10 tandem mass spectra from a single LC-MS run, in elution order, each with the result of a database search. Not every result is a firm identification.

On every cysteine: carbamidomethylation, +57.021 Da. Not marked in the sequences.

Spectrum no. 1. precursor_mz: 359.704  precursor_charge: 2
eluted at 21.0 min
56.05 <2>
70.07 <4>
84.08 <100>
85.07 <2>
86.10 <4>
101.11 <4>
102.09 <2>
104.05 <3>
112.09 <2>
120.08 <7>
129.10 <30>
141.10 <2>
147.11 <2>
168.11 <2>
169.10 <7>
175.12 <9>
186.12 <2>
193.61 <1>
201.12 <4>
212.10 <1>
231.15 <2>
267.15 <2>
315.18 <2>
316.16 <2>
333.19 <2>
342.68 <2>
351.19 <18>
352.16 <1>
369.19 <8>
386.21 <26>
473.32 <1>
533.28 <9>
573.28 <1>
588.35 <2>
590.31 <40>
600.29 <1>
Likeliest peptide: no confident match

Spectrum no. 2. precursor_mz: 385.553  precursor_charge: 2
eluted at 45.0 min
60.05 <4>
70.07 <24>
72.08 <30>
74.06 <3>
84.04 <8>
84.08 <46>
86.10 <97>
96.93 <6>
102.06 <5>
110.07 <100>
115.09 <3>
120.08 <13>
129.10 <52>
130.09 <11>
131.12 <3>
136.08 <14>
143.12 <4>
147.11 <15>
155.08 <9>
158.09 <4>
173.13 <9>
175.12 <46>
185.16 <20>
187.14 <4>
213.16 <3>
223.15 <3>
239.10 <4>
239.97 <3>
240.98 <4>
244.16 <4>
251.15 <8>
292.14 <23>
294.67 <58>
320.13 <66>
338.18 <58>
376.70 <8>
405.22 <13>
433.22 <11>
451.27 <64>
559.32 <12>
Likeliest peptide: unidentified

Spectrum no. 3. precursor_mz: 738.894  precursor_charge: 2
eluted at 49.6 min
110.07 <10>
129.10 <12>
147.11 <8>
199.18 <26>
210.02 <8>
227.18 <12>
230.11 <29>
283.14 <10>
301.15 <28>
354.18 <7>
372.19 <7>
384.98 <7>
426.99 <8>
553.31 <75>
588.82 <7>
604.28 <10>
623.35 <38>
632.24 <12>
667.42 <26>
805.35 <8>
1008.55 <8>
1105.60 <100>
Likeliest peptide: not identified

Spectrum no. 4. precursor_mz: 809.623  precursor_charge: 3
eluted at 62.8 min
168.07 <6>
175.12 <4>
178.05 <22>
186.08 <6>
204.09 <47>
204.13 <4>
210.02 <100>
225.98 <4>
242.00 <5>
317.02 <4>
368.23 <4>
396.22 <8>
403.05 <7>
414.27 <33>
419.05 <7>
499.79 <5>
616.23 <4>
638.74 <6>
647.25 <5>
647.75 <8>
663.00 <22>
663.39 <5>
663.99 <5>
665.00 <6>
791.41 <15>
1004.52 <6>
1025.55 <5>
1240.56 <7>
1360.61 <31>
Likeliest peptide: none found

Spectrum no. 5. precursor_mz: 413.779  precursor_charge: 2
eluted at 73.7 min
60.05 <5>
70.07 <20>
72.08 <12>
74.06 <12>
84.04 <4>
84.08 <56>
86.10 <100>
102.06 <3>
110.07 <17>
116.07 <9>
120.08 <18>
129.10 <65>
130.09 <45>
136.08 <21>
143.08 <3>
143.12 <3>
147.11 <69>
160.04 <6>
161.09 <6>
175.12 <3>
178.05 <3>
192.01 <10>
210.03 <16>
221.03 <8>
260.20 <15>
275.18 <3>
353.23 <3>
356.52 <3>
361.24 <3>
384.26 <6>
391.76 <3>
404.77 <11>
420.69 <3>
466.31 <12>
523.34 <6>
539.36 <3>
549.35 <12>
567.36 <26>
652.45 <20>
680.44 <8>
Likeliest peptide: unassigned

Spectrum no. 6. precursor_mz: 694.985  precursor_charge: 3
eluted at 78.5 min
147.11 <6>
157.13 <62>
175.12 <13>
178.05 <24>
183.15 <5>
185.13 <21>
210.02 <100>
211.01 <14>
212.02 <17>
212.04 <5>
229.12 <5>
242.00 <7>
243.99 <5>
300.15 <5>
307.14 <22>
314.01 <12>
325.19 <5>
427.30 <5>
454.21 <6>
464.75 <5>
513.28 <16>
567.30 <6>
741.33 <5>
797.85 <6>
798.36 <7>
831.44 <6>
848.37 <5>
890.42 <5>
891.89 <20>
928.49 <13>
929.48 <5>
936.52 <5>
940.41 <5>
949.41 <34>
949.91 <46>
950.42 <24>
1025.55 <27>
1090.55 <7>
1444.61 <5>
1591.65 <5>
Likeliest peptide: not identified

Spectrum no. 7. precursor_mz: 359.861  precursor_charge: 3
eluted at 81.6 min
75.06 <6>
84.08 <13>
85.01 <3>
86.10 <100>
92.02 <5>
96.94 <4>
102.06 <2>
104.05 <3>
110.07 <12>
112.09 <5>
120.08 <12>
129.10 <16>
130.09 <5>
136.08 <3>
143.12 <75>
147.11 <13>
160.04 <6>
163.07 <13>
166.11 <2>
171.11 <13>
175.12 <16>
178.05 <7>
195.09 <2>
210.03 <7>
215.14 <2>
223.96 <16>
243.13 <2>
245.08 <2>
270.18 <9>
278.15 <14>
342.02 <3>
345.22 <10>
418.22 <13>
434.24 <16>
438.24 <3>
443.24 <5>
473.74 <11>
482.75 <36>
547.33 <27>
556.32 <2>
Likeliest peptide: no confident match

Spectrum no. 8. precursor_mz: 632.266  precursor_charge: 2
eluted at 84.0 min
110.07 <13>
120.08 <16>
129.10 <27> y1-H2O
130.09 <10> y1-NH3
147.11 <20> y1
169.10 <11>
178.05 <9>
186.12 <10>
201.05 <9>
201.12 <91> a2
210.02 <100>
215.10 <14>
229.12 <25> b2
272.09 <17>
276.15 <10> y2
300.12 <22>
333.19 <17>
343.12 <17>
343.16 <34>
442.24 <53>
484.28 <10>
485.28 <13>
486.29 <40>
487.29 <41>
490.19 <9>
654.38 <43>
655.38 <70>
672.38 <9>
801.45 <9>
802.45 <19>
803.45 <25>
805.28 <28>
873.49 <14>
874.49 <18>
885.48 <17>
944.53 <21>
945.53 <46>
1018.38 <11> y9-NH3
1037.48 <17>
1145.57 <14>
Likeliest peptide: LDEDDVDGEEK
Certainty: 60%
Next best: something unlisted, probability 40%

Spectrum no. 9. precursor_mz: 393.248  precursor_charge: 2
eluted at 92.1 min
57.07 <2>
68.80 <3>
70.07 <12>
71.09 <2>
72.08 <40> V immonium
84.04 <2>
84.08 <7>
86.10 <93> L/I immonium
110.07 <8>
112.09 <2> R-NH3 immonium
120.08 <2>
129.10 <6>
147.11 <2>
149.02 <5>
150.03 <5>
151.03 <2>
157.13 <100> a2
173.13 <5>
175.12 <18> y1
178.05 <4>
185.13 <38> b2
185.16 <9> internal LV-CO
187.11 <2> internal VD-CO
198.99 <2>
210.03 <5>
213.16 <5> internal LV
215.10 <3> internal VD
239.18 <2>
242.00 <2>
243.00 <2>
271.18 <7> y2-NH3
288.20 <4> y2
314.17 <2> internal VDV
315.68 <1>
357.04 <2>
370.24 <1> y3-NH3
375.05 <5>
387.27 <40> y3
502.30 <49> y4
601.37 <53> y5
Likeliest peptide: ALVDVLR
Certainty: 85%
Next best: something unlisted, probability 15%
Chemical formula: C35H64N10O10
Backbone bonds with an ion: 5 of 6
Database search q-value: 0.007

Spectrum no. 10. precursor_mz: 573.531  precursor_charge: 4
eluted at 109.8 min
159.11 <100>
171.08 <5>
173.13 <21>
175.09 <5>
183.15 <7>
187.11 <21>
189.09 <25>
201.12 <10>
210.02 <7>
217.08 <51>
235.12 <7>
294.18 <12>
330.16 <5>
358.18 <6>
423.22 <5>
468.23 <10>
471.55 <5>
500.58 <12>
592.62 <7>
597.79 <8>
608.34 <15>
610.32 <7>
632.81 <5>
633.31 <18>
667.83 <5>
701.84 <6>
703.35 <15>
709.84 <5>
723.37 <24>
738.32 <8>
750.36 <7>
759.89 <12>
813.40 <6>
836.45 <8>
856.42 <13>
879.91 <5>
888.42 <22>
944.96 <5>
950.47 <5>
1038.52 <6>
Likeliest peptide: unknown

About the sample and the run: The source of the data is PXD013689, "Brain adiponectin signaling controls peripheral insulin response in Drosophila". The sample comes from Drosophila melanogaster. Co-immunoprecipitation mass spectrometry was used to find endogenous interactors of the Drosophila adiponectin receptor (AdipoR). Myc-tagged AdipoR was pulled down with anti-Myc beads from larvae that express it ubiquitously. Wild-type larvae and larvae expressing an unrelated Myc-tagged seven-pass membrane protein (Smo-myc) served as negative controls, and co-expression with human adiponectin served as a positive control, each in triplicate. Anti-Myc µMACS immunoprecipitation from whole larval lysate, SDS elution, trypsin digestion, nanoLC-MS/MS on EASY-nLC 1000 with Q Exactive Plus; Mascot/Proline identification, spectral-count quantification with an edgeR negative-binomial test. Conditions of this sample: material: whole larvae lysate; extract: anti-Myc immunoprecipitation. The protease here was trypsin.